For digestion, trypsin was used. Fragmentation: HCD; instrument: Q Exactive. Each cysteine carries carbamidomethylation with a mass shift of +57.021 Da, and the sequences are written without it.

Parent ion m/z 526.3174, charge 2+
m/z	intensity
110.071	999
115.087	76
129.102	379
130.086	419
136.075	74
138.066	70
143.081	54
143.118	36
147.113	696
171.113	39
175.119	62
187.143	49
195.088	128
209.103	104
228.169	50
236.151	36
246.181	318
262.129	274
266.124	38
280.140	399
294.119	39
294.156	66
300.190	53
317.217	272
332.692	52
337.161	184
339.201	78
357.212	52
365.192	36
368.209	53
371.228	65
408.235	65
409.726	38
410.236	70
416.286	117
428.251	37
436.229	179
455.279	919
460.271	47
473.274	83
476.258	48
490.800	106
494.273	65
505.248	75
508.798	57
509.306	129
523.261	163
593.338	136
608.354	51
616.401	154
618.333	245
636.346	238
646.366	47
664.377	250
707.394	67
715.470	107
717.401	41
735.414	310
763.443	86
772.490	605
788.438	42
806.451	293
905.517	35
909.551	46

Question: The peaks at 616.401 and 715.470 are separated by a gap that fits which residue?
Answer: For a gap of 99.069, the match is valine (V), with residue mass 99.068.

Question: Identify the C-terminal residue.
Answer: K, that is, lysine.

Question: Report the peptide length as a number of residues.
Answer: A total of 11 residues.

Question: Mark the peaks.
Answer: y1 at 147.113, y2 at 246.181, y3 at 317.217, y4 at 416.286, y6 at 616.401, y7 at 715.470, y8 at 772.490, y9 at 909.551, y9^2 at 455.279, y10^2 at 490.800, b2 at 143.081, b3 at 280.140, b4 at 337.161, b5 at 436.229, b6 at 523.261, b7 at 636.346, b8 at 735.414, b8^2 at 368.209, b9 at 806.451, b10 at 905.517, y1-H2O at 129.102, y1-NH3 at 130.086, y2-H2O at 228.169, y3-NH3 at 300.190, b3-H2O at 262.129, b6-H2O at 505.248, b7-H2O at 618.333, b8-H2O at 717.401, b9-H2O at 788.438, a2 at 115.087, a5 at 408.235, a7 at 608.354, internal VA-CO at 143.118, internal VA at 171.113, internal HG at 195.088, internal AH at 209.103, internal AHG at 266.124, internal HGV at 294.156, internal GVSI at 357.212, internal AHGV at 365.192, internal SIVA at 371.228, imm. H at 110.071

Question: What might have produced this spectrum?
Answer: AAHGVSIVAVK
Estimated probability: 0.99

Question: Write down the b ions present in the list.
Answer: b2, b3, b4, b5, b6, b7, b8, b9 and b10.

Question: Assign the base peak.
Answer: m/z 110.071 is labelled imm. H, which refers to the immonium ion of histidine.

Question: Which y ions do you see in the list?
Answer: y1, y2, y3, y4, y6, y7, y8, y9 and y10.